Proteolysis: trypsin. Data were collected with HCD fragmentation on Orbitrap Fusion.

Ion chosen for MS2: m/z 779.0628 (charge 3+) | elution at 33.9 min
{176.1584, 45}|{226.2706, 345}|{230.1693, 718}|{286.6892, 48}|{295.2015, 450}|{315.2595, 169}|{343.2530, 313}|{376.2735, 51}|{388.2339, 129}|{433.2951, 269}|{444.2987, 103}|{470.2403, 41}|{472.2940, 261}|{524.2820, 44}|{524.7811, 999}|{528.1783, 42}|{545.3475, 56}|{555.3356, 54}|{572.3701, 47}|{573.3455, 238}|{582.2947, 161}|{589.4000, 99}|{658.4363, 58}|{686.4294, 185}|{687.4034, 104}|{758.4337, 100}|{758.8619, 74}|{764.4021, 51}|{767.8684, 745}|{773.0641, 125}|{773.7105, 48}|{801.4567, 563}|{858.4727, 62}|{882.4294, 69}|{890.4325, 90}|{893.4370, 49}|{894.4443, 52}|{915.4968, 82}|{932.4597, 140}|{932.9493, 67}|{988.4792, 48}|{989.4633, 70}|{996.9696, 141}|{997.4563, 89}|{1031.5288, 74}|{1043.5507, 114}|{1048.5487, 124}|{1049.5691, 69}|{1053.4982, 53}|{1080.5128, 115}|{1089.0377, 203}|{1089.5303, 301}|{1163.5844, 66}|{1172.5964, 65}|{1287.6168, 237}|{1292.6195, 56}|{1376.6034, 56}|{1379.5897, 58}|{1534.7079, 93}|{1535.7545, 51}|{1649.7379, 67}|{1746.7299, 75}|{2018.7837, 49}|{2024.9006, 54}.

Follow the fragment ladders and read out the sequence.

Precursor (3+) at m/z 779.0628: neutral mass 2334.167 Da.

y series, C-terminal end first, starting from the mass of water plus a proton (19.018):
y1 376.2735: +357.2557 = K(+229.16)
y2 433.2951: +57.0216 = G
y3 589.4000: +156.1049 = R
y ion 1048.5487: +459.1487 = residues not identified by this step
y ion 1163.5844: +115.0357 = D
y ion 1292.6195: +129.0351 = E
y ion 1534.7079: +242.0884 = tentatively N + Q, order unknown
y ion 1649.7379: +115.0300 = D
Difference between MH+ and the last y ion: 685.44 = residues not identified by this step

Beginning at a proton (1.007), read the b ions from the N-terminus:
b1 343.2530: +342.2457 = L/I with the terminal +229.16
b2 472.2940: +129.0410 = E
b3 573.3455: +101.0515 = T
b4 686.4294: +113.0839 = L/I
b5 801.4567: +115.0273 = D
b6 858.4727: +57.0160 = G
b7 915.4968: +57.0241 = G
b8 1043.5507: +128.0539 = Q
b9 1172.5964: +129.0457 = E
b10 1287.6168: +115.0204 = D

Combined: [TMT6plex]-LETLDGGQED<459.1487>RGK[TMT6plex]. These steps give only the mass of each gap. Any L could be I.

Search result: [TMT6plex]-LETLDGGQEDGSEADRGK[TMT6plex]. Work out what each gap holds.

459.1487: GSEAD, 459.160 by calculation
The peptide's calculated mass is 2334.170 Da.

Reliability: 0.99
Fragment annotation: y8 2+ 524.7811, y13 2+ 767.8684, tag ion 230.1693, b5 801.4567, y3 2+ 295.2015, b1 343.2530, y2 433.2951, b2 472.2940, b3 573.3455, b10 1287.6168, b4 686.4294, a1 315.2595, y9 2+ 582.2947, y17 2+ 996.9696, y16 2+ 932.4597, y5 2+ 388.2339, precursor-H2O 3+ 773.0641, y8 1048.5487, b8 1043.5507, y4-NH3 687.4034, a2 444.2987, y5-NH3 758.4337, y3 589.4000, y13 1534.7079, b7 915.4968, y13-H2O 2+ 758.8619, y8-NH3 1031.5288, y14 1649.7379, y9 1163.5844, b9 1172.5964, b6 858.4727, a4 658.4363, a3 545.3475, y10 1292.6195, b3-H2O 555.3356, y1 376.2735, y3-NH3 2+ 286.6892, y3-NH3 572.3701